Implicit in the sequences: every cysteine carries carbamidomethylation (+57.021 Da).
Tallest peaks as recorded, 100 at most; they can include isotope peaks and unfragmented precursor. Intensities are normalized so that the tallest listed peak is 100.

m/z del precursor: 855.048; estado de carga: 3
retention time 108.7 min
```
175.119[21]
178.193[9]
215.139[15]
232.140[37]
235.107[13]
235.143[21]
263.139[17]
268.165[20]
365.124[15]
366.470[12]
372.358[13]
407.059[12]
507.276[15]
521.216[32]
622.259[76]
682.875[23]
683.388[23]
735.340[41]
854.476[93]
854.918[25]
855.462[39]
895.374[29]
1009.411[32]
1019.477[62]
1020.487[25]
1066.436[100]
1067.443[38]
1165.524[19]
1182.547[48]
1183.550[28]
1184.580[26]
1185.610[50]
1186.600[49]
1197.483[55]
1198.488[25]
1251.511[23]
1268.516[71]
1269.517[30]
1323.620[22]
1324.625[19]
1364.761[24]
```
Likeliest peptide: LGLGQASDYNYLAMGNCITCEGR (almost certain)
Monoisotopic mass: 2562.1301 Da
Matched intensity: 60%
Cleavages seen: 12 of 22
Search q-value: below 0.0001
Precursor neutral mass: 2562.122 Da
Annotated peaks:
- 1066.436: y9
- 622.259: y5
- 1268.516: y11
- 1019.477: b10
- 1197.483: y10
- 1182.547: b11
- 735.340: y6
- 1067.443: y9 M+1
- 232.140: y2
- 1009.411: y8
- 521.216: y4
- 1269.517: y11 M+1
- 895.374: y7
- 1183.550: b11 M+1
- 1020.487: b10 M+1
- 1198.488: y10 M+1
- 1251.511: y11-NH3
- 175.119: y1
- 1165.524: b11-NH3
- 215.139: internal IT

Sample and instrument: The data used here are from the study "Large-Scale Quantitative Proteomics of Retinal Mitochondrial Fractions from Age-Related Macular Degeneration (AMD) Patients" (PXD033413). Sample origin: Homo sapiens. Sample conditions: material: retinal pigment epithelium, organelle-enriched fraction; clinical group: no AMD (Minnesota Grading System stage 1). Protein cleavage by trypsin. MS instrument: Orbitrap Fusion Lumos.